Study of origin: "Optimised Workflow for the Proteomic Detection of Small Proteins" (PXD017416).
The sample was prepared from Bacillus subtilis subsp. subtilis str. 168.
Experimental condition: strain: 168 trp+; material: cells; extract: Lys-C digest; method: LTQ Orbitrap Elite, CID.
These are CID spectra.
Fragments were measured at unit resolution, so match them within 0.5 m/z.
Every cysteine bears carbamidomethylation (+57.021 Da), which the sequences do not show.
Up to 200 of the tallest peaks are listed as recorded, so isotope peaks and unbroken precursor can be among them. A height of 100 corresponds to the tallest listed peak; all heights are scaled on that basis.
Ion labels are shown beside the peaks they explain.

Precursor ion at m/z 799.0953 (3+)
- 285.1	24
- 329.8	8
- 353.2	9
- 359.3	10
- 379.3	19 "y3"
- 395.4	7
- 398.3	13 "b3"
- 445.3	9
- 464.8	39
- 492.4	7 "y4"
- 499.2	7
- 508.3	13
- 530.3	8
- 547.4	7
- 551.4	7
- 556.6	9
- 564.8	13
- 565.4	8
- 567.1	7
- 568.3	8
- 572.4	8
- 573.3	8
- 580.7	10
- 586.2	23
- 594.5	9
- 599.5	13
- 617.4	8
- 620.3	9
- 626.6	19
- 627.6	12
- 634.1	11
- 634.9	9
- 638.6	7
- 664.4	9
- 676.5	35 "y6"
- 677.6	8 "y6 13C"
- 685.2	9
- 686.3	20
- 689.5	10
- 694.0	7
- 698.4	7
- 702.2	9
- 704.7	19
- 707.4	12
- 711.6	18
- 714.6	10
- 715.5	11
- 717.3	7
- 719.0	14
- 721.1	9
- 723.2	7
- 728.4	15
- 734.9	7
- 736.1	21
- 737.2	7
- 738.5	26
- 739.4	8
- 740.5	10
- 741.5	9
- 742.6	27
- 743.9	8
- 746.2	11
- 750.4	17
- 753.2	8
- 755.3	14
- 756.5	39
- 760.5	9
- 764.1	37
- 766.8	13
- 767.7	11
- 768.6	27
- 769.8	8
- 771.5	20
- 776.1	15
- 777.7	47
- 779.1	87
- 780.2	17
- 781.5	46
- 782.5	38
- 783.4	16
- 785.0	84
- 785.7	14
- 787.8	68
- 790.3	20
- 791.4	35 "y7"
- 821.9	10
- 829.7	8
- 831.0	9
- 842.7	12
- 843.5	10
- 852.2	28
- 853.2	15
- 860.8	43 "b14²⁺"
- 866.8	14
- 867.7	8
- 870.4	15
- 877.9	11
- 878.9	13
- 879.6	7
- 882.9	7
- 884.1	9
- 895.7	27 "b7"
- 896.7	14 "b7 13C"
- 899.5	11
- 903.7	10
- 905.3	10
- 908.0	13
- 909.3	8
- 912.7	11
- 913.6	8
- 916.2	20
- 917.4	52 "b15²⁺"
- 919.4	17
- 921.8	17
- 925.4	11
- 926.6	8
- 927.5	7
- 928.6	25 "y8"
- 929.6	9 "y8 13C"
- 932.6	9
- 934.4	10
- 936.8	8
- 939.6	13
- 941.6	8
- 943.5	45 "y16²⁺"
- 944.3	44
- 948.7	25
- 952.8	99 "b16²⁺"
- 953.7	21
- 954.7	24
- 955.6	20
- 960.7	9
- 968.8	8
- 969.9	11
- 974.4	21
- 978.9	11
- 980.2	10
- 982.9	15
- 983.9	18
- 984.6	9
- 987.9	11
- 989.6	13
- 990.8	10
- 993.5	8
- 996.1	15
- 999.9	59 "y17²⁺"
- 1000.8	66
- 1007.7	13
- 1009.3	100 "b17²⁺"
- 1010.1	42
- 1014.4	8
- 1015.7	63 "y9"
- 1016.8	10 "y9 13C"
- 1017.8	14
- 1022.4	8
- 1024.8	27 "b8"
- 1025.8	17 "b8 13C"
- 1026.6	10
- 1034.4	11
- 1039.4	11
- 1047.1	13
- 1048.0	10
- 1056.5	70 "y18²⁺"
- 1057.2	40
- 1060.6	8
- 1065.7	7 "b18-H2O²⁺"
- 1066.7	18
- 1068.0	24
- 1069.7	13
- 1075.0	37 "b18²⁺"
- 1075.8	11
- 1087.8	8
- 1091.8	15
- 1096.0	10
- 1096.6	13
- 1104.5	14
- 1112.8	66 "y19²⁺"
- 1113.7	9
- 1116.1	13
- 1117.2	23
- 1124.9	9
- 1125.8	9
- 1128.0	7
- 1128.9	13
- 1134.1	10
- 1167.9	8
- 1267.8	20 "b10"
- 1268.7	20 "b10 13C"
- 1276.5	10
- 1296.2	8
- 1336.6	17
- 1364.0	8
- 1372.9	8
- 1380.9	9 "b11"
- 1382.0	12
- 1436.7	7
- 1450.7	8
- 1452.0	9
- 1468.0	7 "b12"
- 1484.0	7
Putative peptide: [+43.0058]-QIILERVENELSHDIAIMTK, 85%
PTMs: carbamylation on the N-terminus; Monoisotopic mass: 2394.2577 Da; Explained intensity: 27%; Cleavages seen: 15 of 19; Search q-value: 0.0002; Protein match: Ribonuclease Y (rny, O31774); Residues: 157-176; Observed mass: 2394.264 Da